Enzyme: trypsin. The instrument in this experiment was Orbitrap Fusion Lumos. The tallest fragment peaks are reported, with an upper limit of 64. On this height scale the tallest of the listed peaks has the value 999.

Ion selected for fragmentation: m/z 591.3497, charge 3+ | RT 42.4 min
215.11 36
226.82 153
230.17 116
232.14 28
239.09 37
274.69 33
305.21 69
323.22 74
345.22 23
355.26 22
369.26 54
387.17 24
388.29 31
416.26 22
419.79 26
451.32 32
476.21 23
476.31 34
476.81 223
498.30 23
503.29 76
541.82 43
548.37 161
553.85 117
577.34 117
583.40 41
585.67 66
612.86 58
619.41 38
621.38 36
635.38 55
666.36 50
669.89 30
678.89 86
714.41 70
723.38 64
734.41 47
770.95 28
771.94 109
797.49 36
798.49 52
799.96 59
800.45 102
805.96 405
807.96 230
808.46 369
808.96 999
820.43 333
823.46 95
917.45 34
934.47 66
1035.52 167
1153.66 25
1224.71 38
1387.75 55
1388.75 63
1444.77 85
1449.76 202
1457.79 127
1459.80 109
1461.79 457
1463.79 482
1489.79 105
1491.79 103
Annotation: 232.14 y2+, 345.22 y3+, 416.26 y4+, 503.29 y5+, 666.36 y6+, 723.38 y7+, 820.43 y8+, 934.47 y9+, 1035.52 y10+, 369.26 b1++, 419.79 b2++, 476.81 b3++, 553.85 b5++, 635.38 b6++, 678.89 b7++, 714.41 b8++, 770.95 b9++, 215.11 y2-NH3+, 917.45 y9-NH3+, 669.89 b7-H2O++, 585.67 precursor-NH3+++, 476.21 internal-PGYSA, 305.21 intact tag
Peptide matches: {"[TMTpro]-K[TMTpro]TNPGYSAIGR": 0.99}
Chemical formula: C66[13C]14H132N18[15N]4O22 | Calculated monoisotopic mass: 1771.0238 Da | Backbone bonds with an ion: 9 of 10